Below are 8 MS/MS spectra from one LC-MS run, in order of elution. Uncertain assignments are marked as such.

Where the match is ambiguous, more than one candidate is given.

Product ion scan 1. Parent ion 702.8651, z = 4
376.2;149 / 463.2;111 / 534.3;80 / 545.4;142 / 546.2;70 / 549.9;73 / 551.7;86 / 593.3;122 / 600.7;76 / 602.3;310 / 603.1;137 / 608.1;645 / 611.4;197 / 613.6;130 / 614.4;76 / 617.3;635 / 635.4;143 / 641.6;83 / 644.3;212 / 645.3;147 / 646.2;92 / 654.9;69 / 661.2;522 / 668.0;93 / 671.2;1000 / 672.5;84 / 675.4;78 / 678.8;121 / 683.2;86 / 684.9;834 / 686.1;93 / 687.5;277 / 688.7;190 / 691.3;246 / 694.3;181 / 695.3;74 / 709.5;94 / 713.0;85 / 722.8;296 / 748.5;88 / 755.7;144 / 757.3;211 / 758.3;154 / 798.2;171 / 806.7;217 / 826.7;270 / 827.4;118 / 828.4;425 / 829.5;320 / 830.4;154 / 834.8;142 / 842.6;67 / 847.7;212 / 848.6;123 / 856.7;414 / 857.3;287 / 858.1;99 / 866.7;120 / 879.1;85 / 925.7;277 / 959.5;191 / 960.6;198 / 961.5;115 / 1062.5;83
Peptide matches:
#1 (tmt)-FDTTFESARPTQTHMALVQLER via the M+1 peak, 98%
Modifications: a TMT 6/10/11-plex tag on the N-terminus; Molecular formula: C120[13C]4H196N33[15N]O38S; Protein: NAD-dependent protein deacylase sirtuin-6 (SIRT6, Q8N6T7)
Fragment annotation: 545.4 (y4), 546.2 (y4 isotope), 593.3 (b3), 617.3 (b14^3+), 644.3 (y5), 691.3 (b10^2+), 694.3 (b4), 695.3 (b4 isotope), 757.3 (y6), 828.4 (y7), 856.7 (b13^2+), 959.5 (y8)

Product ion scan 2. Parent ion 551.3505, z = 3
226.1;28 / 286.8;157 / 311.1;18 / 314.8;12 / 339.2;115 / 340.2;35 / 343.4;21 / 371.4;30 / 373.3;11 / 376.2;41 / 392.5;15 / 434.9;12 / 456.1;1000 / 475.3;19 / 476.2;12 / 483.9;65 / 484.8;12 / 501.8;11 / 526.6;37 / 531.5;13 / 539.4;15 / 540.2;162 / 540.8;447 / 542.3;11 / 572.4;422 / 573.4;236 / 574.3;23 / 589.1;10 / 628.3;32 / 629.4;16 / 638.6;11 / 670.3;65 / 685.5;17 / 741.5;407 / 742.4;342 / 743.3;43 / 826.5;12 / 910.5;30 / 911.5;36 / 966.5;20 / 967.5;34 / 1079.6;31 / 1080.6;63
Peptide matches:
#1 (tmt)-LNNGIPQIPVK(tmt) via the M+1 peak, 99%
Modifications: a TMT 6/10/11-plex tag on the N-terminus and a TMT 6/10/11-plex tag on K11; Molecular formula: C70[13C]8H133N17[15N]2O19; Protein: 3'-5' RNA helicase YTHDC2 (YTHDC2, Q9H6S0)
Fragment annotation: 286.8 (y3^2+), 371.4 (b5^2+), 376.2 (y1), 456.1 (y6^2+), 475.3 (y2), 483.9 (b7^2+), 540.2 (b8^2+), 572.4 (y3), 628.3 (b4), 629.4 (b4 isotope), 685.5 (y4), 741.5 (b5), 910.5 (y6), 966.5 (b7), 1079.6 (b8), 1080.6 (y8)

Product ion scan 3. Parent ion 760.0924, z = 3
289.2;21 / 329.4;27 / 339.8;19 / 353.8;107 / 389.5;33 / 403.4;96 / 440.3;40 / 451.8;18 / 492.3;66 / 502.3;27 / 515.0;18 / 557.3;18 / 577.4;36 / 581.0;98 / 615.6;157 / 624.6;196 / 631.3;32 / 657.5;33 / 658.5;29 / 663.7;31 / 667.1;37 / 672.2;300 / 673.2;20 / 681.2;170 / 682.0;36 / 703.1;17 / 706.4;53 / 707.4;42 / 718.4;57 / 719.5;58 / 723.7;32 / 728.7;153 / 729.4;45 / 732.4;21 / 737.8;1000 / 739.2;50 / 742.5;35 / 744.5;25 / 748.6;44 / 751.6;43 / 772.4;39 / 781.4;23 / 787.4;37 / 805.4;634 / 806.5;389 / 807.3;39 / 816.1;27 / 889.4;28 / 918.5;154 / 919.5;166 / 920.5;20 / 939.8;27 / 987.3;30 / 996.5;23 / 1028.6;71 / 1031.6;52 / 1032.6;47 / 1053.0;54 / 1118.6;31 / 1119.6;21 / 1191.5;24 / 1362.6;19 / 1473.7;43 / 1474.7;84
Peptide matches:
#1 (tmt)-PLHEVPSGNSLLSSETILR, 99%
Modifications: a TMT 6/10/11-plex tag on the N-terminus; Molecular formula: C97[13C]4H169N26[15N]O32; Protein: SH3 domain-containing kinase-binding protein 1 (SH3KBP1, Q96B97)
Fragment annotation: 289.2 (b3^2+), 353.8 (b4^2+), 403.4 (b5^2+ or y7^2+), 440.3 (b2), 502.3 (y4), 577.4 (b3), 581.0 (b9^2+), 615.6 (b10-H2O^2+), 624.6 (b10^2+), 631.3 (y5), 672.2 (b11-H2O^2+), 681.2 (b11^2+), 706.4 (b4), 718.4 (y6), 737.8 (y14^2+ or b12^2+), 805.4 (y7 or b5), 918.5 (y8), 1028.6 (b8-H2O), 1031.6 (y9), 1118.6 (y10), 1119.6 (y10 isotope)

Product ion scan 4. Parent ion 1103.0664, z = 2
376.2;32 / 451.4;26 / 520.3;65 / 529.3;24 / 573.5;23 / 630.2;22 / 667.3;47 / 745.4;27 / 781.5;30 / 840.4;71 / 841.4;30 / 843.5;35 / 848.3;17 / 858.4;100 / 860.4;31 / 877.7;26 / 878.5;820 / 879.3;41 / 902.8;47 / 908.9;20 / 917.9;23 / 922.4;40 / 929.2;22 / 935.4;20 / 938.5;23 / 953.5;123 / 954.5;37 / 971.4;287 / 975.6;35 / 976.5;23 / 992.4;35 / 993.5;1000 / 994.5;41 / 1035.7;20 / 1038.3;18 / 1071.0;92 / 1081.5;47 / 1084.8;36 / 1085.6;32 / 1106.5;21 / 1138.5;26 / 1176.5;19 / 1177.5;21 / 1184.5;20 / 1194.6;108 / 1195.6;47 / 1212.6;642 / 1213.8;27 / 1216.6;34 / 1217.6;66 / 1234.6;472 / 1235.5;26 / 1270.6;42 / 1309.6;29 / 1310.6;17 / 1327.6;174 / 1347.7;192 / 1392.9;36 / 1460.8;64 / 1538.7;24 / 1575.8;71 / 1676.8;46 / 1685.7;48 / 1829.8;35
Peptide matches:
#1 DDVAQTDLLQIDPNFGSK(tmt), 99%
Modifications: a TMT 6/10/11-plex tag on K18; Molecular formula: C93[13C]4H154N23[15N]O34; Protein: Amino acid transporter heavy chain SLC3A2 (SLC3A2, P08195)
Fragment annotation: 376.2 (y1), 520.3 (y3), 529.3 (b5), 630.2 (b6), 667.3 (y4), 745.4 (b7), 781.5 (y5), 840.4 (b8-H2O), 858.4 (b8), 860.4 (y6-H2O), 878.5 (y6), 879.3 (y6 isotope), 938.5 (y15^2+), 953.5 (b9-H2O), 971.4 (b9), 993.5 (y7), 994.5 (y7 isotope), 1081.5 (b10-H2O), 1106.5 (y8), 1194.6 (b11-H2O), 1212.6 (b11), 1213.8 (b11 isotope), 1216.6 (y9-H2O), 1217.6 (y9-NH3), 1234.6 (y9), 1235.5 (y9 isotope), 1309.6 (b12-H2O), 1327.6 (b12), 1347.7 (y10), 1460.8 (y11), 1538.7 (b14), 1575.8 (y12), 1676.8 (y13), 1685.7 (b15), 1829.8 (b17)

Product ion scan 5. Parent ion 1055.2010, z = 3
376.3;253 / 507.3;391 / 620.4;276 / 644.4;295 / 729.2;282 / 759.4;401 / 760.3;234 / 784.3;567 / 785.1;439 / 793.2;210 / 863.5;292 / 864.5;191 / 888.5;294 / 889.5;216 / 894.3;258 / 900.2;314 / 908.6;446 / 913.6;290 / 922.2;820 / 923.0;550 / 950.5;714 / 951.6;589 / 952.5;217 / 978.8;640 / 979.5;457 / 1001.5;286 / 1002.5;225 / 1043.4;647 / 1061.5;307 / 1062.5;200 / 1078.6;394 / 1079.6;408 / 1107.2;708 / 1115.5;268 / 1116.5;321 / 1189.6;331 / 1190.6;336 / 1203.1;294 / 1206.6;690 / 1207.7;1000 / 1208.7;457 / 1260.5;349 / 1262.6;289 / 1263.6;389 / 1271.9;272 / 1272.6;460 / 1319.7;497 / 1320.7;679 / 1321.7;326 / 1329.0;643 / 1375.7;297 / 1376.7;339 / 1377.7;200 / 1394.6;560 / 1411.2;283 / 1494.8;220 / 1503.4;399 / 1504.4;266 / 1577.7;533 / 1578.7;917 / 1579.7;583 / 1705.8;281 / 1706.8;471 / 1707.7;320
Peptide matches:
#1 (tmt)-IGEDDEINFLSDQ(deam)HLQQSNEIMK(tmt) via the M+1 peak, 35%
#2 (tmt)-IGEDDEIN(deam)FLSDQHLQQSNEIMK(tmt) via the M+1 peak, 30%
#3 (tmt)-IGEDDEINFLSDQHLQQSN(deam)EIMK(tmt) via the M+1 peak, 10%
#4 (tmt)-IGEDDEINFLSDQHLQ(deam)QSNEIMK(tmt) via the M+1 peak, 5%
#5 other, 20%
Fragment annotation, assuming the first: 376.3 (y1), 507.3 (y2), 620.4 (y3), 644.4 (b4), 729.2 (y10^2+), 759.4 (b5), 760.3 (b5 isotope), 793.2 (y11^2+), 863.5 (y5), 864.5 (y5 isotope), 888.5 (b6), 889.5 (b6 isotope), 894.3 (y13^2+), 913.6 (b14-H2O^2+), 922.2 (b14^2+ or y21^3+), 950.5 (y6), 978.8 (b15^2+), 1001.5 (b7), 1002.5 (b7 isotope), 1043.4 (b16^2+), 1078.6 (y7), 1107.2 (b17^2+), 1115.5 (b8), 1203.1 (y18^2+), 1206.6 (y8), 1207.7 (b19^2+), 1260.5 (y19^2+), 1262.6 (b9), 1271.9 (b20^2+), 1319.7 (y9), 1329.0 (b21^2+), 1375.7 (b10), 1394.6 (b22^2+), 1577.7 (b12), 1706.8 (b13), 1707.7 (b13 isotope)

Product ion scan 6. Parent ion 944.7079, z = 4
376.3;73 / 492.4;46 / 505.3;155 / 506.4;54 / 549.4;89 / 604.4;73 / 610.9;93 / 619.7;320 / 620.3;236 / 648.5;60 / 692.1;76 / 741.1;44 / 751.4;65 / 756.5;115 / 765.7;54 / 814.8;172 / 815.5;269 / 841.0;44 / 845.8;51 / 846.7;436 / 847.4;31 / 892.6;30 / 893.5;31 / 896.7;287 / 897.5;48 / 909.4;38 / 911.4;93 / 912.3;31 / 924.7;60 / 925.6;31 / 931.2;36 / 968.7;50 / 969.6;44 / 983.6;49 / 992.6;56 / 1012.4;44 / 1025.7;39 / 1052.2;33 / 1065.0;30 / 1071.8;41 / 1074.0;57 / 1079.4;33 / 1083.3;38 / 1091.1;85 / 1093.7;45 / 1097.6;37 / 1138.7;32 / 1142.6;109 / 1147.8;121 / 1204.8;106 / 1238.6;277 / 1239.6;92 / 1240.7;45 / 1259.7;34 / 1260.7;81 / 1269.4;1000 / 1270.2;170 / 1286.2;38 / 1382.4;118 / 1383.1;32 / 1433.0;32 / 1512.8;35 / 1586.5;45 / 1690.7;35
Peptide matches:
#1 (tmt)-LTVHGFVNPTSFVYGSNDENEPETC(cam)M(ox)VEK(tmt) via the M+1 peak, 99%
Modifications: a TMT 6/10/11-plex tag on the N-terminus, carbamidomethylation on C25, oxidation on M26 and a TMT 6/10/11-plex tag on K29; Molecular formula: C159[13C]8H254N38[15N]2O55S2; Protein: Integrin alpha-4 (ITGA4, P13612)
Fragment annotation: 376.3 (y1), 492.4 (b7^2+), 505.3 (y2), 506.4 (y2 isotope), 549.4 (b8^2+), 604.4 (y3), 619.7 (y8^2+), 648.5 (b10^2+), 751.4 (y4), 756.5 (b12-H2O^2+), 814.8 (b13^2+), 846.7 (b21^3+), 893.5 (y5-H2O), 896.7 (b14^2+), 911.4 (y5), 912.3 (y5 isotope), 968.7 (b16^2+), 983.6 (b7), 992.6 (y15^2+), 1012.4 (y6), 1025.7 (b17^2+), 1065.0 (y16-H2O^2+), 1083.3 (b18^2+), 1097.6 (b8), 1147.8 (b19^2+), 1204.8 (b20^2+), 1238.6 (y8), 1239.6 (y8 isotope), 1269.4 (b21^2+), 1382.4 (b23^2+)

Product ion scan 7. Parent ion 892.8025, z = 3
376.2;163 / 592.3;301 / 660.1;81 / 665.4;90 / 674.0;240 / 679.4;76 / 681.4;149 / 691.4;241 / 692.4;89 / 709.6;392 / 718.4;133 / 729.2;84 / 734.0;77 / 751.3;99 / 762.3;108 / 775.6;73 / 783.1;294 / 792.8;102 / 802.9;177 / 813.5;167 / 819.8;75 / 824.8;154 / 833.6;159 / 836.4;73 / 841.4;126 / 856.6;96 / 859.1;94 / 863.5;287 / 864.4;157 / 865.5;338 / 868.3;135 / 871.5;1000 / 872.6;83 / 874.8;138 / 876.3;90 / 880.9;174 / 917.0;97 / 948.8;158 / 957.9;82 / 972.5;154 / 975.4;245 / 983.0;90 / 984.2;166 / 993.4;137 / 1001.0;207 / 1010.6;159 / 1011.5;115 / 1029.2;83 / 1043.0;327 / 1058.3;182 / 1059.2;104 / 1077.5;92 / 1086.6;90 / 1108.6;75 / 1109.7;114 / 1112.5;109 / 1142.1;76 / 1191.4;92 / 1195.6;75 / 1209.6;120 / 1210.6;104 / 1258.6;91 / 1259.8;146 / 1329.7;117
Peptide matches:
#1 (tmt)-LTFGESLMTHAM(ox)TFTAVSEK(tmt) via the M+1 peak, 99%
Modifications: a TMT 6/10/11-plex tag on the N-terminus, oxidation on M12 and a TMT 6/10/11-plex tag on K20; Molecular formula: C113[13C]8H193N25[15N]2O36S2; Protein: Bleomycin hydrolase (BLMH, Q13867)
Fragment annotation: 376.2 (y1), 592.3 (y3), 674.0 (b10^2+), 691.4 (y4), 692.4 (y4 isotope), 709.6 (b11^2+), 734.0 (y11^2+), 762.3 (y5), 783.1 (b12^2+), 833.6 (b13^2+), 836.4 (a6), 863.5 (y6), 957.9 (b15^2+), 984.2 (b16-H2O^2+), 1010.6 (y7), 1011.5 (y7 isotope), 1043.0 (y17^2+ or b17^2+), 1108.6 (b8), 1209.6 (b9), 1210.6 (b9 isotope), 1258.6 (y9), 1329.7 (y10)

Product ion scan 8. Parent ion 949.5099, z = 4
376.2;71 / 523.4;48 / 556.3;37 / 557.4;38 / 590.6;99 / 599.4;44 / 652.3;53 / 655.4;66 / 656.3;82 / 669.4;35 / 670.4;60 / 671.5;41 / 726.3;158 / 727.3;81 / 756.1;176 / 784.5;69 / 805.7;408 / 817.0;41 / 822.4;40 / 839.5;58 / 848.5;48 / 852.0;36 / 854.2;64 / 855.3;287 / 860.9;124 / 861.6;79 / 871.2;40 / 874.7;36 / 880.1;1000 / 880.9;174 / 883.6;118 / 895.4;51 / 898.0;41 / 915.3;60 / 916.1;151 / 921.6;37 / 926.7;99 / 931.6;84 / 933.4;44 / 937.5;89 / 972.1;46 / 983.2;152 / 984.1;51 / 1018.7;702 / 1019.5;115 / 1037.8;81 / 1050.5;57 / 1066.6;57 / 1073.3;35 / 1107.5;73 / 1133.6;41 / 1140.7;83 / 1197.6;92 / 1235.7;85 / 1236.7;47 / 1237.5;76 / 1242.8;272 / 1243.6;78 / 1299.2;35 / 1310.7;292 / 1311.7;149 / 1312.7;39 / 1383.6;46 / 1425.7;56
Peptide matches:
#1 (tmt)-DFGSIFSTLLPGANAMLAPPEGQTVLDGLEFK(tmt) via the M+1 peak, 90%
Modifications: a TMT 6/10/11-plex tag on the N-terminus and a TMT 6/10/11-plex tag on K32; Molecular formula: C168[13C]8H275N37[15N]2O51S; Protein: Structural maintenance of chromosomes protein 2 (SMC2, O95347)
Fragment annotation: 376.2 (y1), 523.4 (y2), 652.3 (y3), 822.4 (y5), 860.9 (b15^2+), 880.1 (y14^2+), 926.7 (b16^2+), 937.5 (y6), 972.1 (y16^2+), 983.2 (b17^2+), 1018.7 (b18^2+), 1037.8 (y17^2+), 1050.5 (y7), 1066.6 (b8-H2O), 1073.3 (y18^2+), 1197.6 (b9), 1242.8 (y22^2+), 1299.2 (y23^2+), 1310.7 (b10), 1311.7 (b10 isotope)

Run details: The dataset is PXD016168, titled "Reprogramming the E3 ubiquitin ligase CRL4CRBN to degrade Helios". Sample species: Homo sapiens. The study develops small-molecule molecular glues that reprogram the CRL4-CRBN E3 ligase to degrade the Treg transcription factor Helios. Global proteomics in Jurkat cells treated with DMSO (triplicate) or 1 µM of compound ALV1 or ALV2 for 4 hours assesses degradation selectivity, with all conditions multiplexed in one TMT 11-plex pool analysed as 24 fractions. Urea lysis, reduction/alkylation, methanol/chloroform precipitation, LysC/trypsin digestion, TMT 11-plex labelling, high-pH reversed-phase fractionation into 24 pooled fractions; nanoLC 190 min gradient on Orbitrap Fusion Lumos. Digestion enzyme: trypsin. Spectra from Orbitrap Fusion Lumos, fragmentation method CID. Fragment masses are of low resolution, good to about 0.5 m/z.